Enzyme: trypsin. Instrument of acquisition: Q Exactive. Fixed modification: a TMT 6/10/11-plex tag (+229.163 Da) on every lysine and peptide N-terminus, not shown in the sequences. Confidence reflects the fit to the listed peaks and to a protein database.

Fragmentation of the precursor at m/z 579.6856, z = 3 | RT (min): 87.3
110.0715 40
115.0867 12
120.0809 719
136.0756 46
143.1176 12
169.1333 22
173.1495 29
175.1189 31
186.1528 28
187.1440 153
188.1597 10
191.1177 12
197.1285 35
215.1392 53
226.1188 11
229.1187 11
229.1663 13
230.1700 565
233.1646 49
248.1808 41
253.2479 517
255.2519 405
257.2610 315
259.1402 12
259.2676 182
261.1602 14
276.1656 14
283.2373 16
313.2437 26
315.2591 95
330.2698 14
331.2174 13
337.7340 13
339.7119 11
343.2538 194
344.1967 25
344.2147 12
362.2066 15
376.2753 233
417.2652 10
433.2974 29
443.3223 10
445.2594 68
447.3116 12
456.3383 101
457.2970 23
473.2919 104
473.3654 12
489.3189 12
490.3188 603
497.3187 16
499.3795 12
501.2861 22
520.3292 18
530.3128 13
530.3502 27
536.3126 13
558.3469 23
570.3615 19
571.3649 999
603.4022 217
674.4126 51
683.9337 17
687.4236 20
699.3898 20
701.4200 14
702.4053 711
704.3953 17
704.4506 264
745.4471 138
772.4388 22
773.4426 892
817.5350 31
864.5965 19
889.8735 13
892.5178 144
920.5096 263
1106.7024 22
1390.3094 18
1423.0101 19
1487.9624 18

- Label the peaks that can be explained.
  376.2753 -> y1 +K; 490.3188 -> y2 +N; 603.4022 -> y3 +L; 704.4506 -> y4 +T; 817.5350 -> y5 +I; 343.2538 -> b1 +I; 456.3383 -> b2 +L; 571.3649 -> b3 +D; 702.4053 -> b4 +M; 773.4426 -> b5 +A; 920.5096 -> b6 +F; 473.2919 -> y2-17; 687.4236 -> y4-17; 344.2147 -> y4-17^2; 315.2591 -> a1; 674.4126 -> a4; 745.4471 -> a5; 892.5178 -> a6; 187.1440 -> int. IT-28; 197.1285 -> int. IT-18; 215.1392 -> int. IT; 229.1187 -> int. LD; 233.1646 -> int. FI-28; 261.1602 -> int. FI; 344.1967 -> int. FIT-18; 362.2066 -> int. FIT; 120.0809 -> imm F; 230.1700 -> intact tag

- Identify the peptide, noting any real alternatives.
    ILDMAFITLNK | very strong

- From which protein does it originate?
  Serine hydroxymethyltransferase (KIW84_015154, A0A9D5H0J0, Pisum sativum), residues 413 to 423.

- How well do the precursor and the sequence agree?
  The calculated value is m/z 579.6843, and the resulting error is +2.2 ppm.